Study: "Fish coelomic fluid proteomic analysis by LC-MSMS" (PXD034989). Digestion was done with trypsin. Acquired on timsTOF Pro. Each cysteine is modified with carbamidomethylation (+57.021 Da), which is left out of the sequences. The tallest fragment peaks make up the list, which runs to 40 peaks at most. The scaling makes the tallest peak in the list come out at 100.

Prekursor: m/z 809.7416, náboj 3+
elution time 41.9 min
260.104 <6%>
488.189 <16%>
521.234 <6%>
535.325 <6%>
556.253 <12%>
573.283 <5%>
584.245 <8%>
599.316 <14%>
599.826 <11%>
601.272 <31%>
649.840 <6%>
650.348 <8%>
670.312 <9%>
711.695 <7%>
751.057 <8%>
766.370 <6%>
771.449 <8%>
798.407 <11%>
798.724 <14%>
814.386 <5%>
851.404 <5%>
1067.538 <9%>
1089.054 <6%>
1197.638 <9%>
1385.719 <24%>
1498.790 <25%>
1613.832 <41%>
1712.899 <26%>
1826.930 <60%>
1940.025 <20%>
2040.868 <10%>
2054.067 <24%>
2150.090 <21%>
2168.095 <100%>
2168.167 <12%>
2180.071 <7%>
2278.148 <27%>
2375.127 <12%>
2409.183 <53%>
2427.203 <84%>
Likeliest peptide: CVNNLNVDISTPNSQHVYKPK (confident, 99%)
Mods: only the fixed ones; Chemical formula: C104H167N31O34S; Calculated monoisotopic mass: 2426.2012 Da; Precursor error: +0.7 ppm; Intensity explained: 72%; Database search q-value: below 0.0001; Observed mass: 2426.203 Da; Residues whose order the peaks leave open: C1-V2, P12-Q15, H16-V17, Y18-K21
Peak labels:
m/z 260.104: b2
m/z 488.189: b4
m/z 535.325: y4
m/z 573.283: a5
m/z 584.245: b5-NH3
m/z 599.316: y10++
m/z 601.272: b5
m/z 649.840: y11++
m/z 650.348: y11++ iso1
m/z 771.449: y6
m/z 798.407: y14-H2O++
m/z 814.386: b7
m/z 1197.638: y10
m/z 1385.719: y12
m/z 1498.790: y13
m/z 1613.832: y14
m/z 1712.899: y15
m/z 1826.930: y16
m/z 1940.025: y17
m/z 2054.067: y18
m/z 2150.090: y19-H2O
m/z 2168.095: y19
m/z 2427.203: precursor